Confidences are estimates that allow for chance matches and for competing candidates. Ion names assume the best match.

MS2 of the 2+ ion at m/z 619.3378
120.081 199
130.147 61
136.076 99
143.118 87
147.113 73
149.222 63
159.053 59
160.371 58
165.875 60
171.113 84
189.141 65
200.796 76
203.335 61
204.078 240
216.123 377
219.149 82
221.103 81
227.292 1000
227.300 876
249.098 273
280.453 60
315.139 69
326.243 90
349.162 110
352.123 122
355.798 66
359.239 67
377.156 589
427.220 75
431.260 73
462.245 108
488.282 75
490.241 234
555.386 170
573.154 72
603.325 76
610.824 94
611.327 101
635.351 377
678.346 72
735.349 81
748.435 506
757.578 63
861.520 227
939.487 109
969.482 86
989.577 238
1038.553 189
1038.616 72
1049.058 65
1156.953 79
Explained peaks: 359.239 y3 +AIR, 488.282 y4 +E, 635.351 y5 +F, 748.435 y6 +I, 861.520 y7 +I, 431.260 y7++, 989.577 y8 +Q, 249.098 b2 +(pyro)-QH, 377.156 b3 +Q, 490.241 b4 +I, 603.325 b5 +I, 221.103 a2, 349.162 a3, 462.245 a4, 610.824 parent-NH3++, 120.081 immonium F, 611.327 parent-NH3++ isotope
Ranking:
- (pyro)-QHQIIFEAIR (99%)
Molecular formula: C57H88N16O15
Precursor error: -0.4 ppm
Bonds covered: 6 of 9
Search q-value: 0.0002
Protein: MAM domain-containing protein 2 (MAMDC2, Q7Z304)
Residues: 635-644
Residues whose order the peaks leave open: Q1-H2, A8-R10

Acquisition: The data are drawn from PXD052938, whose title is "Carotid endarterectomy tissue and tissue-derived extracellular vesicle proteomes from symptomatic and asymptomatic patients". The sample was sourced from Homo sapiens. The protease used was trypsin. Instrument: Orbitrap Exploris 480; fragmentation: HCD.